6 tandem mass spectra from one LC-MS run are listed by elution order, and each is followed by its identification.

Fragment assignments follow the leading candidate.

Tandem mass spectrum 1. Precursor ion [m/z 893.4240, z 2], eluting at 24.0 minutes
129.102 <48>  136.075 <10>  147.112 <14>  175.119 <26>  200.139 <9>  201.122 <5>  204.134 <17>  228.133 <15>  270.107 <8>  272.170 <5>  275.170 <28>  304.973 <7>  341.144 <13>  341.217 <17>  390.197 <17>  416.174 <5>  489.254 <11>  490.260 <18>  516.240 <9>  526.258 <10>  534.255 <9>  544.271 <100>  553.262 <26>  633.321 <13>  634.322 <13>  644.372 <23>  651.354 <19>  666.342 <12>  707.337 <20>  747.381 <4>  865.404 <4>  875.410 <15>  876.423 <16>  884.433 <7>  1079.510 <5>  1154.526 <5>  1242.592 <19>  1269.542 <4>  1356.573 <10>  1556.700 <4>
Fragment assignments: y1 = 147.112; y2 = 204.134; y3 = 275.170; y4 = 390.197; y6 = 544.271; y7 = 707.337; y9 = 865.404; y11 2+ = 534.255; y12 = 1154.526; y13 = 1269.542; y14 = 1356.573; y16 = 1556.700; b11 = 1079.510; b12 = 1242.592; y1-H2O = 129.102; y6-H2O = 526.258; internal-SL = 201.122; internal-PGD = 270.107; internal-PGDA = 341.144; imm. Y = 136.075
First choice: KTSLSDSTTSAYPGDAGK
Reliability: 99%
Bond coverage: 12 of 17
Protein match: Rab3 GTPase-activating protein catalytic subunit (Rab3gap1, Q80UJ7)
Taxon: Mus musculus

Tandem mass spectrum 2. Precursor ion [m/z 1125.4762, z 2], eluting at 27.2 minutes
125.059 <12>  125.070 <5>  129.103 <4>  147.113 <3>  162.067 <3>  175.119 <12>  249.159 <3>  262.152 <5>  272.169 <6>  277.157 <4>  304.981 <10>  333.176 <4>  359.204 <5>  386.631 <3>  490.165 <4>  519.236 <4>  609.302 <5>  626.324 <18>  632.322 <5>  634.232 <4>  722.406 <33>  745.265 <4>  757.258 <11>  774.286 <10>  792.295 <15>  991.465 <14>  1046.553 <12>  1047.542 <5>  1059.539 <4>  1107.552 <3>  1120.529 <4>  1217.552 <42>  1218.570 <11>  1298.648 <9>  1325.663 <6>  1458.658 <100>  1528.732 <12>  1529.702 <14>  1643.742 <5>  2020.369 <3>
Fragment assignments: y1 = 175.119; y2 = 272.169; y3 = 359.204; y4 = 519.236; y5 = 632.322; y9 = 991.465; y11 = 1217.552; y14 = 1458.658; y15 = 1529.702; y16 = 1643.742; b9 = 792.295; b9-H2O = 774.286
First choice: ASGSGSC[Carbamidomethyl]NAPGSPEGSSQLC[Carbamidomethyl]SPR
Reliability: 90%
Bond coverage: 10 of 22
Protein match: Bridging integrator 2 (Bin2, D3Z6Q9)
Taxon: Mus musculus

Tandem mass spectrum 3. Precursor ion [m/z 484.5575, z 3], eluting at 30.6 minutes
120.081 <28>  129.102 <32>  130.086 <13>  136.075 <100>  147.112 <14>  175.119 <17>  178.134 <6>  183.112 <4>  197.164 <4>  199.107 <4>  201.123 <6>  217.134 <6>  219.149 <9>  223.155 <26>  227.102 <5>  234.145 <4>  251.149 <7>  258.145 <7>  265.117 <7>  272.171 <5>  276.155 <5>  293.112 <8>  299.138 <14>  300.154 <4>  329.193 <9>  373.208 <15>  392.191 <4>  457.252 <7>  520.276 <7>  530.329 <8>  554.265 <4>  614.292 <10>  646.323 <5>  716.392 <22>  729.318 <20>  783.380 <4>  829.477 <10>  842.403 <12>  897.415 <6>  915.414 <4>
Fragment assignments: y1 = 147.112; y2 = 276.155; y3 = 373.208; y5 = 646.323; y6 = 783.380; y6 2+ = 392.191; y7 = 897.415; y1-H2O = 129.102; y1-NH3 = 130.086; y2-H2O = 258.145; y9-H2O 2+ = 554.265; a2 = 299.138; imm. Y = 136.075
First choice: YYEVNHC[Carbamidomethyl]LPEK
Reliability: 99%
Bond coverage: 6 of 10
Protein match: Piwi-like protein 2 (Piwil2, Q8CDG1)
Taxon: Mus musculus

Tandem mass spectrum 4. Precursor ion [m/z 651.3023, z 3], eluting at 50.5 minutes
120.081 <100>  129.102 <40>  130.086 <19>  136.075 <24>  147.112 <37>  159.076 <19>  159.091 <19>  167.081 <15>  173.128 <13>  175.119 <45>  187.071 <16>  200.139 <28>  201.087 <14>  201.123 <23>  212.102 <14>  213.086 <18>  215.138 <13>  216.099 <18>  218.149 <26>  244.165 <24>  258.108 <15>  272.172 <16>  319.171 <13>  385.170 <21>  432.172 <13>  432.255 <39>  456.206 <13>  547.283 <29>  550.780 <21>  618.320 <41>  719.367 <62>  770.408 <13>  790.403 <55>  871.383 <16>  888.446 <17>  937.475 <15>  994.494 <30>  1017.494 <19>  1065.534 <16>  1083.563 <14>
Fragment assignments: y1 = 175.119; y3 = 319.171; y4 = 432.255; y5 = 547.283; y6 = 618.320; y7 = 719.367; y8 = 790.403; y9 = 937.475; y10 = 994.494; y11 = 1065.534; b4 = 432.172; internal-SA = 159.076; internal-LS-CO = 173.128; internal-AD = 187.071; internal-EA = 201.087; internal-LS = 201.123; internal-SQ = 216.099; internal-QE = 258.108; internal-EAPS = 385.170; internal-PSAEA = 456.206; imm. F = 120.081
First choice: SSQEAPSAEAGFATADLSGR
Reliability: 99%
Bond coverage: 11 of 19
Protein match: Coordinator of PRMT5 and differentiation stimulator (Coprs, Q9CQ13)
Taxon: Mus musculus

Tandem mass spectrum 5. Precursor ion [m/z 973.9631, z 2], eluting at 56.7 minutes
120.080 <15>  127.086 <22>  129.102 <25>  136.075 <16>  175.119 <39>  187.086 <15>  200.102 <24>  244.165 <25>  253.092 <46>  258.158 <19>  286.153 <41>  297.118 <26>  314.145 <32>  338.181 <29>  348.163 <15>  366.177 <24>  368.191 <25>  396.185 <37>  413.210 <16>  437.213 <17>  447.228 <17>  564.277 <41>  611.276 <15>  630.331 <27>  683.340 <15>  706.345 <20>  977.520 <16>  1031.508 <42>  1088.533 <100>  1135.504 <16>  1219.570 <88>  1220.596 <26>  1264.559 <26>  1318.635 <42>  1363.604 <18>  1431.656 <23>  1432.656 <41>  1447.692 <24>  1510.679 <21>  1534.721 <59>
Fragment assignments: y1 = 175.119; y2 = 338.181; y4 = 564.277; y6 = 706.345; y9 = 1031.508; y10 = 1088.533; y11 = 1219.570; y12 = 1318.635; y13 = 1447.692; y14 = 1534.721; b2 = 200.102; b3 = 314.145; b4 = 413.210; b3-NH3 = 297.118; b4-NH3 = 396.185; b6-H2O = 611.276; a3 = 286.153; imm. Y = 136.075
First choice: QANVSEVMGPVEAAPEYR
Reliability: 99%
Bond coverage: 12 of 17
Protein match: U4/U6 small nuclear ribonucleoprotein Prp31 (Prpf31, Q8CCF0)
Taxon: Mus musculus

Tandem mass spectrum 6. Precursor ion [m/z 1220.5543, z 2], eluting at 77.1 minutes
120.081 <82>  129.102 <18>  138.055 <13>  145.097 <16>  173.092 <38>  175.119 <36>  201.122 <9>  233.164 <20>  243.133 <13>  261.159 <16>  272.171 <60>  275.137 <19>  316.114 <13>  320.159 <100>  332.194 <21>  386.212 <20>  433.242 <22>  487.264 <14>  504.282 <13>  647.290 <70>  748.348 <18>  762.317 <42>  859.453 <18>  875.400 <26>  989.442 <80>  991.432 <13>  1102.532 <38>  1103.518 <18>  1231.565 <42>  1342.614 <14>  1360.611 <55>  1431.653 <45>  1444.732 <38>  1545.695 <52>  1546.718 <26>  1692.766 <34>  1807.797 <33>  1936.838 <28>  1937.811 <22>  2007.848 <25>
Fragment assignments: y1 = 175.119; y2 = 272.171; y3 = 386.212; y4 = 487.264; y5 = 647.290; y6 = 762.317; y7 = 875.400; y8 = 989.442; y9 = 1102.532; y10 = 1231.565; y11 = 1360.611; y12 = 1431.653; y13 = 1545.695; y14 = 1692.766; y15 = 1807.797; y16 = 1936.838; y17 = 2007.848; b2 = 173.092; b3 = 320.159; b4 = 433.242; b5 = 504.282; b7 = 748.348; y11-H2O = 1342.614; a2 = 145.097; internal-FL-CO = 233.164; internal-EI = 243.133; internal-FL = 261.159; internal-AED = 316.114; internal-AFL = 332.194; imm. F = 120.081
First choice: TAFLAEDFNAEEINLDC[Carbamidomethyl]TNPR
Reliability: 99%
Bond coverage: 19 of 20
Protein match: Rab-like protein 3 (Rabl3, Q9D4V7)
Taxon: Mus musculus

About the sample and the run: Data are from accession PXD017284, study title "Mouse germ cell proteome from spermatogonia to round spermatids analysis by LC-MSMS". The material is from Mus musculus. Sample details: material: male germ cells; time: round spermatids; fraction: fraction 1. The peptides result from digestion with trypsin. Which instrument and fragmentation? Q Exactive HF and HCD.